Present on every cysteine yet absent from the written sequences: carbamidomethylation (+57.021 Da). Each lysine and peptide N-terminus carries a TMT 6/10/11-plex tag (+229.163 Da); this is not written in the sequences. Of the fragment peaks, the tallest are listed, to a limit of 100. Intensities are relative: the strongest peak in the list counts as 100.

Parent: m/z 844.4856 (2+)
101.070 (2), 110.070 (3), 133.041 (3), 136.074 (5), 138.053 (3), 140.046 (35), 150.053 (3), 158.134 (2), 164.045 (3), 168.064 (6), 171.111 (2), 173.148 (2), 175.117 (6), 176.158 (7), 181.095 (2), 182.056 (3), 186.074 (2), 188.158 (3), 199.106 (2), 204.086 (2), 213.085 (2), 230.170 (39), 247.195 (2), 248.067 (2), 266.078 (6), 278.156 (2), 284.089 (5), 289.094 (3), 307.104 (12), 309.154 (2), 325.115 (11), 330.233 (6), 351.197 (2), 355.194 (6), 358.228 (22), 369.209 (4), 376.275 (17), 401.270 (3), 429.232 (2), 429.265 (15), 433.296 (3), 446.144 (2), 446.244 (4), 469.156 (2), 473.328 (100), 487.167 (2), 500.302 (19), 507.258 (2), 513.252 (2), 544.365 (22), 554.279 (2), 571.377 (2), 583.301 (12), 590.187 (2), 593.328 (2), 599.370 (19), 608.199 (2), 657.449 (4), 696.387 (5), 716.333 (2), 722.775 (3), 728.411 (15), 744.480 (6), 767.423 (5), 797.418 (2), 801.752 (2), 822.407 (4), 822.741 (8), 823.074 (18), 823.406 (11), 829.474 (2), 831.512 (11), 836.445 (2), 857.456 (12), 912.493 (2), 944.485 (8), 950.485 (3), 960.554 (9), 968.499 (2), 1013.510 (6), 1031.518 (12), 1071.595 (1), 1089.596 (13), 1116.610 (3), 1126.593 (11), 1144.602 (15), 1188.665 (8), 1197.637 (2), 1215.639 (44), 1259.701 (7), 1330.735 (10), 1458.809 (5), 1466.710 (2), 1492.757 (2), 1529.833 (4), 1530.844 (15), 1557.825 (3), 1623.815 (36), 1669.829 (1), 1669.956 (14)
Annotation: 376.275 [y1 +K], 473.328 [y2 +P], 544.365 [y3 +A], 657.449 [y4 +L], 744.480 [y5 +S], 831.512 [y6 +S], 960.554 [y7 +E], 1089.596 [y8 +E], 1188.665 [y9 +V], 1259.701 [y10 +A], 1330.735 [y11 +A], 358.228 [b1 +Q], 429.265 [b2 +A], 500.302 [b3 +A], 599.370 [b4 +V], 728.411 [b5 +E], 857.456 [b6 +E], 944.485 [b7 +S], 1031.518 [b8 +S], 1144.602 [b9 +L], 1215.639 [b10 +A], 1071.595 [y8-H2O], 1013.510 [b8-H2O], 1126.593 [b9-H2O], 1197.637 [b10-H2O], 330.233 [a1], 401.270 [a2], 571.377 [a4], 1116.610 [a9], 171.111 [int AV], 369.209 [int SLAP], 101.070 [imm(Q)], 230.170 [cleaved tag]
Assignment: QAAVEESSLAPK, probability 99%
Modified residues: only the fixed ones
Precursor error: +0.5 ppm
Share of listed intensity explained: 58%
Bond coverage: 11 of 11
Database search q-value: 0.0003
Protein match: Ferrochelatase (NEMVEDRAFT_v1g186132, A7S629)
Precursor neutral mass: 1686.957 Da
Order not fixed by the main ion series: none

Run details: Sample origin: Nematostella vectensis. Experimental condition: material: decellularized mesoglea (extracellular matrix). Proteolysis was carried out with trypsin. The experiment used Q Exactive as its mass spectrometer.